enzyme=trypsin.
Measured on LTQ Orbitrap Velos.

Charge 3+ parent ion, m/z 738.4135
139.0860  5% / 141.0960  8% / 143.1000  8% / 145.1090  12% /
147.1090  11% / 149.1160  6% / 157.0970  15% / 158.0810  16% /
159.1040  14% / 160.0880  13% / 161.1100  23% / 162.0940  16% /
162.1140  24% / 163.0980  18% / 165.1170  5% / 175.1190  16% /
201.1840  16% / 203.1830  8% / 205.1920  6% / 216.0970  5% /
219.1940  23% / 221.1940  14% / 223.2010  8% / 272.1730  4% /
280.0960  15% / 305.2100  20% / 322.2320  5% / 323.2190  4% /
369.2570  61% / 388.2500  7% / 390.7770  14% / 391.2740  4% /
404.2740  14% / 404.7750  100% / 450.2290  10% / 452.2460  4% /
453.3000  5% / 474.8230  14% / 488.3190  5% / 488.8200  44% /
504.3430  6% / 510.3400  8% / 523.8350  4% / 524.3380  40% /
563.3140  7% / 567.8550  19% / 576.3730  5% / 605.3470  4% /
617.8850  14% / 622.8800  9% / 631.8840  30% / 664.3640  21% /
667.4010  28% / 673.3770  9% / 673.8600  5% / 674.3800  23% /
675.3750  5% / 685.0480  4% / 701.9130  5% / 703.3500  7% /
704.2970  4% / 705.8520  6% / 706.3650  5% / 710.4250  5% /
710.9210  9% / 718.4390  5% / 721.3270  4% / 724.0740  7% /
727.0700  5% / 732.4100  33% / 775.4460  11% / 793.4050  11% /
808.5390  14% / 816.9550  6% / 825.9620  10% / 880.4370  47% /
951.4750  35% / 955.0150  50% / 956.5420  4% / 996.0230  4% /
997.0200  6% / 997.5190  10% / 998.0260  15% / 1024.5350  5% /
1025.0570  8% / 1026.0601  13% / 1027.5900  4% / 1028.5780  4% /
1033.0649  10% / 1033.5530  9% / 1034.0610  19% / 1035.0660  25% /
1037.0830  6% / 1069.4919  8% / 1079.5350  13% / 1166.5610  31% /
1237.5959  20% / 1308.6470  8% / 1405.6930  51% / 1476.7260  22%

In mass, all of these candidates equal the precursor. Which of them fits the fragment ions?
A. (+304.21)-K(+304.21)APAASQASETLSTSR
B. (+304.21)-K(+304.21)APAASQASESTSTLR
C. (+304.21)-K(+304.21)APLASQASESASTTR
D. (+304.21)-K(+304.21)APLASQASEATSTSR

Answer: A
Matched b and y fragment ions: 26 for A, 23 for B, 9 for C and 10 for D.

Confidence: 0.99
What each peak is:
404.7750 b2(2+)
369.2570 b1(2+)
1405.6930 y14
880.4370 y8
488.8200 b4(2+)
524.3380 b5(2+)
951.4750 y9
732.4100 parent-H2O(3+)
1166.5610 y11
631.8840 b7(2+)
667.4010 b8(2+)
1476.7260 y15
664.3640 y6
305.2100 whole tag
1237.5959 y12
567.8550 b6(2+)
175.1190 y1
808.5390 b2
1079.5350 y10
775.4460 b10(2+)
793.4050 y7
450.2290 y4
825.9620 b11(2+)
710.9210 b9(2+)
622.8800 b7-H2O(2+)
1308.6470 y13
703.3500 y14(2+)
563.3140 y5
816.9550 b11-H2O(2+)
216.0970 internal SQ
453.3000 b3(2+)
701.9130 b9-H2O(2+)